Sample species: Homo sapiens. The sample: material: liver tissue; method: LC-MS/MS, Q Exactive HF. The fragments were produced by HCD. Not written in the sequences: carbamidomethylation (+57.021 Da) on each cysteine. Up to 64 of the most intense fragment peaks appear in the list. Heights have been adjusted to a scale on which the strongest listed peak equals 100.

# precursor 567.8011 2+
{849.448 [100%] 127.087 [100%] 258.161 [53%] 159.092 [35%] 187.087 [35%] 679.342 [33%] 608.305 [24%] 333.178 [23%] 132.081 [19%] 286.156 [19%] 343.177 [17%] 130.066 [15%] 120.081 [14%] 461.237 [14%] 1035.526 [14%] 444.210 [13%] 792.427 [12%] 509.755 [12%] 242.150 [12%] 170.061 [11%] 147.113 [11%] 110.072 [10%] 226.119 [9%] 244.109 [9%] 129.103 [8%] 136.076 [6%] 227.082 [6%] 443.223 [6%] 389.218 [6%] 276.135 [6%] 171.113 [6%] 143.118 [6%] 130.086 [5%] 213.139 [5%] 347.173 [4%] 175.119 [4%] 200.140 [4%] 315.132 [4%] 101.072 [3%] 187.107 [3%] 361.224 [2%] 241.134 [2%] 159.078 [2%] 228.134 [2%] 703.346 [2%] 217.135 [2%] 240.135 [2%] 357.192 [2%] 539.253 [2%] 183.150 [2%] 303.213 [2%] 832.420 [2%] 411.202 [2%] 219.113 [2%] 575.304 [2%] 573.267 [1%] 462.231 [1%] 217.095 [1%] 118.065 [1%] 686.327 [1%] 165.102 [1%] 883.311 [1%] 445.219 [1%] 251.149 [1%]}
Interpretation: VWGLAFQGEK
Probability correct: 99%
Theoretical neutral mass: 1133.5869 Da; Precursor error: +0.6 ppm; Cleavages seen: 8 of 9; Protein's organism: Homo sapiens; Precursor neutral mass: 1133.588 Da; Order not shown by the fragments: G8-E9
Interpreted peaks: {"immonium Q": 101.072, "immonium F": 120.081, "y1-H2O": 129.103, "y1-NH3": 130.086, "int GL-CO": 143.118, "y1": 147.113, "immonium W": 159.092, "int GL": 171.113, "int AF": 219.113, "int GLA": 242.150, "int WG": 244.109, "a2": 258.161, "int FQ": 276.135, "b2": 286.156, "int QGE": 315.132, "y3": 333.178, "b3": 343.177, "int AFQ": 347.173, "int WGL": 357.192, "int GLAF": 389.218, "y4-H2O": 443.223, "y4-NH3": 444.210, "y4": 461.237, "y9-NH3^2+": 509.755, "y5": 608.305, "y6": 679.342, "y7": 792.427, "y8-NH3": 832.420, "y8": 849.448, "y9": 1035.526}